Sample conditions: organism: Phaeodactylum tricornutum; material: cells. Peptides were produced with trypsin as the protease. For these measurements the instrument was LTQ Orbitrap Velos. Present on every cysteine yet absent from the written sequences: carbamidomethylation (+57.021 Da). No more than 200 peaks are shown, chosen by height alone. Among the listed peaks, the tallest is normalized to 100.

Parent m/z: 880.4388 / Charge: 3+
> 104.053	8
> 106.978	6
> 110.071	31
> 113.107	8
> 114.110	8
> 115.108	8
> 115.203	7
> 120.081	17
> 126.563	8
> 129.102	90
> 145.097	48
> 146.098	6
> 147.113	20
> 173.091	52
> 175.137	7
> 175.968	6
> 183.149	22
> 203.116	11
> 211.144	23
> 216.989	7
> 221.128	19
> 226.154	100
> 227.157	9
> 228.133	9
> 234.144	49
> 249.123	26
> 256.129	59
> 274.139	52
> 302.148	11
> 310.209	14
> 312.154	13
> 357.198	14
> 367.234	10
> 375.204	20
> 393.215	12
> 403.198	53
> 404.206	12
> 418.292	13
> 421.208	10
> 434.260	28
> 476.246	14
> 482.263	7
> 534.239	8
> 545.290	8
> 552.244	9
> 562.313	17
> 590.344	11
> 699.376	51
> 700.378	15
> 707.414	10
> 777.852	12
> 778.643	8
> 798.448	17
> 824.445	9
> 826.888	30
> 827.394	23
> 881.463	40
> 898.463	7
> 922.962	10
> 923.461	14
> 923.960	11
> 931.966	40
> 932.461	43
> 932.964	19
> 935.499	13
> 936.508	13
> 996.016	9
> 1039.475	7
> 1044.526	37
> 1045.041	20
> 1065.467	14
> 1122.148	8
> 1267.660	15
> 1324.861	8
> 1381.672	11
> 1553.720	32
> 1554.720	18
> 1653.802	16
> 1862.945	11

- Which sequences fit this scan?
  TATFMPKPIVGDNGSGMHVHQSLSK, probability 0.99

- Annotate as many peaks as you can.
  147.113 -> y1 +K; 234.144 -> y2 +S; 434.260 -> y4 +SL; 562.313 -> y5 +Q; 699.376 -> y6 +H; 798.448 -> y7 +V; 935.499 -> y8 +H; 1381.672 -> y13; 1553.720 -> y15 +GD; 826.888 -> y16²⁺ +V; 1862.945 -> y18 +PI; 931.966 -> y18²⁺; 996.016 -> y19²⁺ +K; 1044.526 -> y20²⁺ +P; 173.091 -> b2 +TA; 274.139 -> b3 +T; 421.208 -> b4 +F; 552.244 -> b5 +M; 129.102 -> y1-H2O; 545.290 -> y5-NH3; 922.962 -> y18-H2O²⁺; 923.461 -> y18-NH3²⁺; 256.129 -> b3-H2O; 403.198 -> b4-H2O; 534.239 -> b5-H2O; 145.097 -> a2; 393.215 -> a4; 183.149 -> int PI-CO; 211.144 -> int PI; 221.128 -> int TF-CO; 226.154 -> int PK; 249.123 -> int TF; 310.209 -> int PIV; 367.234 -> int PIVG; 482.263 -> int PIVGD; 104.053 -> imm(M); 110.071 -> imm(H); 120.081 -> imm(F); 227.157 -> int PK iso1; 700.378 -> y6 iso1; 827.394 -> y16²⁺ iso1; 923.960 -> y18-NH3²⁺ iso1; 932.461 -> y18²⁺ iso1; 932.964 -> y18²⁺ iso2; 936.508 -> y8 iso1; 1554.720 -> y15 iso1

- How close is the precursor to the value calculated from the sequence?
  Calculated m/z: 880.4405; error: -1.9 ppm.

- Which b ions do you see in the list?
  b2, b3, b4 and b5.

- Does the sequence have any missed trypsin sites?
  None were missed.

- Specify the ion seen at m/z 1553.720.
  For m/z 1553.720, the assignment is y15: the last 15 residues (GDNGSGMHVHQSLSK), charge 1+.